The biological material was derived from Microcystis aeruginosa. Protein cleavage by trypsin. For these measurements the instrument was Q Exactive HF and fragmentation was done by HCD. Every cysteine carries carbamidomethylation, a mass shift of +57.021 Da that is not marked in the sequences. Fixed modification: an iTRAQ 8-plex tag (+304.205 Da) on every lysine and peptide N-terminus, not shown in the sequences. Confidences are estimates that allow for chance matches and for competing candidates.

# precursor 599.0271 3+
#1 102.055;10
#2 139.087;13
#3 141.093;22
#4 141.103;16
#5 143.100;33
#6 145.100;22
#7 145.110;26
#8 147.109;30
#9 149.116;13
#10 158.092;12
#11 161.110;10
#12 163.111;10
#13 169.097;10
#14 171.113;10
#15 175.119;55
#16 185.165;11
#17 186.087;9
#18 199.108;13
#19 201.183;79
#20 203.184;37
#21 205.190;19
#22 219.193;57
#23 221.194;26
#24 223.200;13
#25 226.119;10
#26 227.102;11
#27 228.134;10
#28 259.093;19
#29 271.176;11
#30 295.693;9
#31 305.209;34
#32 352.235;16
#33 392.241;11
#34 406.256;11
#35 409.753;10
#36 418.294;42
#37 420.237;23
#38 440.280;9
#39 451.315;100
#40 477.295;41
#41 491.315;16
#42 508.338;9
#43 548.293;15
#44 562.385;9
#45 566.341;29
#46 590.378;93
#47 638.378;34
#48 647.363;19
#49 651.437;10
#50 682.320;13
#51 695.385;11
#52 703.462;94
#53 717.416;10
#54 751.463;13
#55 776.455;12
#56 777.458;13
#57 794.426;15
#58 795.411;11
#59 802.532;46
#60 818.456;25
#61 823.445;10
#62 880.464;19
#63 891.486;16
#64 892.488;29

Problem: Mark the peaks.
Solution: 102.055 = Imm-E, 186.087 = GGA internal, 228.134 = IGG internal, 305.209 = intact tag, 406.256 = b1, 451.315 = y1, 477.295 = b2, 562.385 = a3, 566.341 = y2, 590.378 = b3, 695.385 = y3, 703.462 = b4, 802.532 = b5, 823.445 = y5, 880.464 = y6

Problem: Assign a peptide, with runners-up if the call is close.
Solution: TAILVIGGAEDK
Estimated confidence: 99%

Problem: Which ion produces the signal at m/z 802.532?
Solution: The signal at m/z 802.532 is annotated b5: the first 5 residues (TAILV), charge 1+.

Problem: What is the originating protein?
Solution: Cyanophycinase (cphB, B0JJC5), residues 20 to 31.